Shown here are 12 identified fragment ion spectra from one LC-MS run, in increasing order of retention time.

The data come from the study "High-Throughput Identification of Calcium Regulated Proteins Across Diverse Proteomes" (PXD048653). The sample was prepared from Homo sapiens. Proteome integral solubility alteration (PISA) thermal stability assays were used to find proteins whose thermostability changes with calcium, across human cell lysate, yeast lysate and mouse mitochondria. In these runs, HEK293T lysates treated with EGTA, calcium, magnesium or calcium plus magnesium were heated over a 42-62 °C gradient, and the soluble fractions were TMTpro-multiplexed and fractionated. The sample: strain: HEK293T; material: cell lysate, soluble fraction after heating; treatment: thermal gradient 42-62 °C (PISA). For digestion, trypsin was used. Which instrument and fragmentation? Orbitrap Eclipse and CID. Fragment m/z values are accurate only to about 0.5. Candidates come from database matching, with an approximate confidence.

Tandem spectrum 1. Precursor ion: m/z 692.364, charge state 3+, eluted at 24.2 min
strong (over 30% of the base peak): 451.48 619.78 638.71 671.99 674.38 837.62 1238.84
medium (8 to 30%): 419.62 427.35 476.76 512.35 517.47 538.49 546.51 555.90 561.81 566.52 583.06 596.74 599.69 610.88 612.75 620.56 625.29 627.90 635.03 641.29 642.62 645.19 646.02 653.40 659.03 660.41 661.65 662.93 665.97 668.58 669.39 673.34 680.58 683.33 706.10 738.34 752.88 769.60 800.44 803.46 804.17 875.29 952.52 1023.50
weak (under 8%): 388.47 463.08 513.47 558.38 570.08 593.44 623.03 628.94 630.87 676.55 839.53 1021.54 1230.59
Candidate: (+304.21)-SSSGESLAQSPDSSK(+304.21)
Match probability: 99%
Runners-up: none
Fragment ions:
- 451.48: y1
- 538.49: y2
- 837.62: y5
- 419.62: y5++
- 463.08: y6++
- 566.52: b3
- 839.53: b6
- 952.52: b7
- 476.76: b7++
- 1023.50: b8
- 512.35: b8++
- 1238.84: b10
- 619.78: b10++
- 668.58: b11++
- 769.60: b13++
- 804.17: b14-H2O++

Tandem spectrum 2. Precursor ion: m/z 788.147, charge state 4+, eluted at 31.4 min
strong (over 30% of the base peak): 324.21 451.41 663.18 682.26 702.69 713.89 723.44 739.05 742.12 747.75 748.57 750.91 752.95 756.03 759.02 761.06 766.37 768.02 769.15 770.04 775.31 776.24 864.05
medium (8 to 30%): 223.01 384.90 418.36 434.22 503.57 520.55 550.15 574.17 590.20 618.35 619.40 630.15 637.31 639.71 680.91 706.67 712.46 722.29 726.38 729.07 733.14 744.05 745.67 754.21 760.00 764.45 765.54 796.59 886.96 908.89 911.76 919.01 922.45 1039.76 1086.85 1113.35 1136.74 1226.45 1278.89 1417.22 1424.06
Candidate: (+304.21)-LSYDQQQQQQQQQQQQQQALQSR
Match probability: 90%
Runners-up: none
Fragment ions:
- 574.17: y5
- 702.69: y6
- 864.05: y14++
- 418.36: b1
- 919.01: y15-H2O++

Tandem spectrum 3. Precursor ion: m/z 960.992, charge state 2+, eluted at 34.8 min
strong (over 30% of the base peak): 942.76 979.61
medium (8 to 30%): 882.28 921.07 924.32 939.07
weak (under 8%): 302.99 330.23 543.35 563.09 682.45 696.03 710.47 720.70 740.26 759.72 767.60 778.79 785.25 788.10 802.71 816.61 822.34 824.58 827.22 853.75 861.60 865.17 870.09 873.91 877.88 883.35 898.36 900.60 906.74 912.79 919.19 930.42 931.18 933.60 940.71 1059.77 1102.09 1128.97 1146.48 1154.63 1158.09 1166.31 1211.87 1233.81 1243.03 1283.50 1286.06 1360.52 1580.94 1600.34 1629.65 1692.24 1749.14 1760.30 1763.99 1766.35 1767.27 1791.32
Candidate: (+304.21)-SGGGFGPDPGSGTTVPAR
Match probability: 90%
Runners-up: none
Fragment ions:
- 543.35: y5
- 942.76: y10
- 1154.63: y12
- 1211.87: y13
- 710.47: b5
- 767.60: b6
- 979.61: b8
- 682.45: a5

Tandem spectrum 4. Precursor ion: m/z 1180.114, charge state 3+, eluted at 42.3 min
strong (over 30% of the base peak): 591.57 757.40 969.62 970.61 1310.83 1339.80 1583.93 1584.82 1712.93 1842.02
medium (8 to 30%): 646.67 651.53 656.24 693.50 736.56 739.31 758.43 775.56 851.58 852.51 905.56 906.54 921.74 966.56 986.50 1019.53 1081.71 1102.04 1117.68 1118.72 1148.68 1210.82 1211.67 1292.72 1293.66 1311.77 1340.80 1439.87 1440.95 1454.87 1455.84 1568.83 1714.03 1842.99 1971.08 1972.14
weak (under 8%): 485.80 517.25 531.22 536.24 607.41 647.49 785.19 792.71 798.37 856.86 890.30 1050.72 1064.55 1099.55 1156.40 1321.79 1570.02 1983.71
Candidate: (+304.21)-AC(+57.02)AEDDDEEDEEEEEEEPDPDPEM(+15.99)EHV
Match probability: 98%
Runners-up: none
Fragment ions:
- 969.62: y8
- 591.57: y10++
- 1310.83: y11
- 656.24: y11++
- 1439.87: y12
- 1568.83: y13
- 785.19: y13++
- 736.56: b4
- 851.58: b5
- 966.56: b6
- 1081.71: b7
- 1210.82: b8
- 1339.80: b9
- 1454.87: b10
- 1583.93: b11
- 792.71: b11++
- 1712.93: b12
- 1842.02: b13
- 921.74: b13++
- 1971.08: b14
- 1050.72: b15++
- 1292.72: y11-H2O
- 1156.40: y19-H2O++
- 1321.79: b9-H2O
- 970.61: y8 M+1
- 1211.67: b8 M+1
- 1293.66: y11-H2O M+1
- 1311.77: y11 M+1
- 1340.80: b9 M+1
- 1440.95: y12 M+1
- 1455.84: b10 M+1
- 1570.02: y13 M+1
- 1584.82: b11 M+1
- 1714.03: b12 M+1
- 1842.99: b13 M+1
- 1972.14: b14 M+1

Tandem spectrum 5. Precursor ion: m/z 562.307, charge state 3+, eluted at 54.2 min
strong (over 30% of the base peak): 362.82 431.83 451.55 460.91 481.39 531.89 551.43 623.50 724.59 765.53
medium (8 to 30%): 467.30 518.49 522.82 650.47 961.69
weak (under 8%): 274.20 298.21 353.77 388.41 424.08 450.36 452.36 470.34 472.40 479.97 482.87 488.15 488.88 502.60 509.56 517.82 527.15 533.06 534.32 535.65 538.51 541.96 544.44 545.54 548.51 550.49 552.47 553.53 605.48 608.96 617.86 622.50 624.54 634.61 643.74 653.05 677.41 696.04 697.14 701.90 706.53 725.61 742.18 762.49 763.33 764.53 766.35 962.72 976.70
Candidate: (+304.21)-DMVDPVTGDK(+304.21)
Match probability: 99%
Runners-up: none
Fragment ions:
- 451.55: y1
- 623.50: y3
- 724.59: y4
- 362.82: y4++
- 460.91: y6++
- 518.49: y7++
- 551.43: b2
- 650.47: b3
- 765.53: b4
- 431.83: b5++
- 961.69: b6
- 481.39: b6++
- 531.89: b7++
- 548.51: y2-H2O
- 605.48: y3-H2O
- 706.53: y4-H2O
- 522.82: b7-H2O++
- 622.50: a3
- 452.36: y1 M+1
- 552.47: b2 M+1
- 624.54: y3 M+1
- 725.61: y4 M+1
- 766.35: b4 M+1
- 962.72: b6 M+1

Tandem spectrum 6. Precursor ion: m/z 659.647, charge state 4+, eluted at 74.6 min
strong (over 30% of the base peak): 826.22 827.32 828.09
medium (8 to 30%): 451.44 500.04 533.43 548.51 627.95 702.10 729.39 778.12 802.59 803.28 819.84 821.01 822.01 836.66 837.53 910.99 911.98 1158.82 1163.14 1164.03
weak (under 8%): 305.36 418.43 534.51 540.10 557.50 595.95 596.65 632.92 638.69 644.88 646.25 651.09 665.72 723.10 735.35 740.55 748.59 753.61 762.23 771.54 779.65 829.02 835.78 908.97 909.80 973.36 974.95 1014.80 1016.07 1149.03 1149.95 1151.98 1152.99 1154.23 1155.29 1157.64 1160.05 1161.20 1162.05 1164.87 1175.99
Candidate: (+304.21)-LDIK(+304.21)LDSEDK(+304.21)DK(+304.21)
Match probability: 99%
Runners-up: none
Fragment ions:
- 451.44: y1
- 500.04: y3++
- 779.65: y8++
- 702.10: y10+++
- 418.43: b1
- 533.43: b2
- 819.84: b9++
- 729.39: b11+++
- 534.51: b2 M+1

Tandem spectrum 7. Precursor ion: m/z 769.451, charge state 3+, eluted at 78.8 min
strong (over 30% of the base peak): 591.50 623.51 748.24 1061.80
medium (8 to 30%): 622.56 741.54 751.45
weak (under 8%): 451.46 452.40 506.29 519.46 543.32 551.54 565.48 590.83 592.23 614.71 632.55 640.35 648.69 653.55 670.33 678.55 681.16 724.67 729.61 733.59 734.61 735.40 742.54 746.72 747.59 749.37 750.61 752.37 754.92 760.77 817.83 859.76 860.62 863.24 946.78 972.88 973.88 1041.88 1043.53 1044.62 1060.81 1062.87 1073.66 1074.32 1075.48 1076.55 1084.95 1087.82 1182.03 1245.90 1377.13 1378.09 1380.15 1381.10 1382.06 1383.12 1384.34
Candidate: (+304.21)-TLINAEDPPM(+15.99)VVVRK(+304.21)
Match probability: 98%
Runners-up: none
Fragment ions:
- 451.46: y1
- 1245.90: y8
- 623.51: y8++
- 632.55: b3
- 746.72: b4
- 946.78: b6
- 1061.80: b7
- 751.45: b11++
- 729.61: b4-NH3
- 1062.87: b7 M+1

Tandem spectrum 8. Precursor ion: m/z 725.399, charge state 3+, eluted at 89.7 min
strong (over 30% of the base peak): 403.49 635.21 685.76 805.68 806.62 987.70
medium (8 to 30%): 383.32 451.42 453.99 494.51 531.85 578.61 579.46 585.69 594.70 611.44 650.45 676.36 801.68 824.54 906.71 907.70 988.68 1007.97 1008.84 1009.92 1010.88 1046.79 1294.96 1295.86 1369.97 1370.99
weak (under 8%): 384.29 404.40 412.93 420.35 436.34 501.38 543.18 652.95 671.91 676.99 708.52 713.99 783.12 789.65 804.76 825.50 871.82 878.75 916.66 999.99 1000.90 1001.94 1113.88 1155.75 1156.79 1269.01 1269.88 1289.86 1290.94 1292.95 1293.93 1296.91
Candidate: (+304.21)-MPYQYPALTPEQK(+304.21)
Match probability: 99%
Runners-up: none
Fragment ions:
- 451.42: y1
- 708.52: y3
- 805.68: y4
- 403.49: y4++
- 906.71: y5
- 453.99: y5++
- 594.70: y8++
- 676.36: y9++
- 436.34: b1
- 824.54: b4
- 987.70: b5
- 494.51: b5++
- 543.18: b6++
- 1155.75: b7
- 578.61: b7++
- 1269.01: b8
- 635.21: b8++
- 1369.97: b9
- 685.76: b9++
- 585.69: y8-H2O++
- 789.65: b11-H2O++
- 806.62: y4 M+1
- 825.50: b4 M+1
- 907.70: y5 M+1
- 988.68: b5 M+1
- 1269.88: b8 M+1

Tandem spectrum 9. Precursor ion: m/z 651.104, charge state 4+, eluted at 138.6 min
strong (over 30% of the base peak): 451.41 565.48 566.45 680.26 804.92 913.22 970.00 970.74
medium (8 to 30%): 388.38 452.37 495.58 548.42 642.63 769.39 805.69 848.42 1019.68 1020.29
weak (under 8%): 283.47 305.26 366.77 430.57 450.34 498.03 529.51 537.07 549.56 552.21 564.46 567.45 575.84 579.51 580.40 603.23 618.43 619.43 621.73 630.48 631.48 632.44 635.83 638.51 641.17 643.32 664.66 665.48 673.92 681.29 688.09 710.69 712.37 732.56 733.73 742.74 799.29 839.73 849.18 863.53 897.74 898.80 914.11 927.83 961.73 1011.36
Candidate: (+304.21)-QWLQEIDRYASENVNK(+304.21)
Match probability: 99%
Runners-up: none
Fragment ions:
- 451.41: y1
- 565.48: y2
- 664.66: y3
- 619.43: b2
- 732.56: b3
- 495.58: b5++
- 769.39: b9++
- 804.92: b10++
- 848.42: b11++
- 548.42: y2-NH3
- 452.37: y1 M+1
- 549.56: y2-NH3 M+1
- 566.45: y2 M+1

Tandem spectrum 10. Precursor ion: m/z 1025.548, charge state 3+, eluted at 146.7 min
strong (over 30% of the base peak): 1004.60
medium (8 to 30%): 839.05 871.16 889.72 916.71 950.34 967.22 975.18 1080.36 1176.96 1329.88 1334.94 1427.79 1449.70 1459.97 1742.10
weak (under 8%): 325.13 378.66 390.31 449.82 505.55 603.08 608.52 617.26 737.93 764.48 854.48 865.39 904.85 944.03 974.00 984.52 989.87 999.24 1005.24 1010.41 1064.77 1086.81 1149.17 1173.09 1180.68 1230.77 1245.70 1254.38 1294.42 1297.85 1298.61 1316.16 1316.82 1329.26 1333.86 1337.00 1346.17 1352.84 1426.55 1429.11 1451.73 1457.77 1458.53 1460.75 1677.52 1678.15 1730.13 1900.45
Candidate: (+304.21)-ISYFTFIGTPVQATNM(+15.99)NDFK(+304.21)R
Match probability: 90%
Runners-up: none
Fragment ions:
- 871.16: y12++
- 950.34: y14++
- 1080.36: y16++
- 1329.26: y20++
- 505.55: b2
- 916.71: b5
- 1176.96: b7
- 1334.94: b9
- 1730.13: b13
- 1316.82: b9-H2O

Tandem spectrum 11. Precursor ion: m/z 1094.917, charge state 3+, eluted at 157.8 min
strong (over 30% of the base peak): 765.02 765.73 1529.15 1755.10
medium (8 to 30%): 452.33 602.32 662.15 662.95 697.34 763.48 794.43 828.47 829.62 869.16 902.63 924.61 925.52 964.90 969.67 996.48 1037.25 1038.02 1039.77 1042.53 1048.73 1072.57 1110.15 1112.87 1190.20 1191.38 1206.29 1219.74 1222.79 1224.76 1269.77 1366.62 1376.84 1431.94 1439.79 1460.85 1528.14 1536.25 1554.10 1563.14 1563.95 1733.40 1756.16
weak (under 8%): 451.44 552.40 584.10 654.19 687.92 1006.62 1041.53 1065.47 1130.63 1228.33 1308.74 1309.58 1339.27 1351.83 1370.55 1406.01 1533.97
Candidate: (+304.21)-FSC(+57.02)EPAGGLTSLTEPPK(+304.21)GPGFGVQAGL
Match probability: 90%
Runners-up: none
Fragment ions:
- 902.63: y10
- 1431.94: y12
- 1529.15: y13
- 765.02: y13++
- 1228.33: y23++
- 452.33: b1
- 828.47: b4
- 925.52: b5
- 996.48: b6
- 1755.10: b14
- 1191.38: b17++
- 1370.55: b21++
- 869.16: b14-H2O++
- 1756.16: b14 M+1

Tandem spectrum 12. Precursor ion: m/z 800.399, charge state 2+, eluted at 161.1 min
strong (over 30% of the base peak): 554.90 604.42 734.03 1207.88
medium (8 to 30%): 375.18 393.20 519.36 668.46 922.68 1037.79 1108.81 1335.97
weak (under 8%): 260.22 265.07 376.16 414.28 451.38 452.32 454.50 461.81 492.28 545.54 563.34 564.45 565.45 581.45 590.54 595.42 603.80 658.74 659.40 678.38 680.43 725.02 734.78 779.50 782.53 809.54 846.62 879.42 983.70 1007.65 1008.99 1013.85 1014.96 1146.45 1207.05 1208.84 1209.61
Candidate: (+304.21)-FLDELDAVQMD
Match probability: 99%
Runners-up: none
Fragment ions:
- 265.07: y2
- 393.20: y3
- 492.28: y4
- 563.34: y5
- 678.38: y6
- 809.54: b4
- 922.68: b5
- 1037.79: b6
- 1108.81: b7
- 1207.88: b8
- 1335.97: b9
- 375.18: y3-H2O
- 1208.84: b8 M+1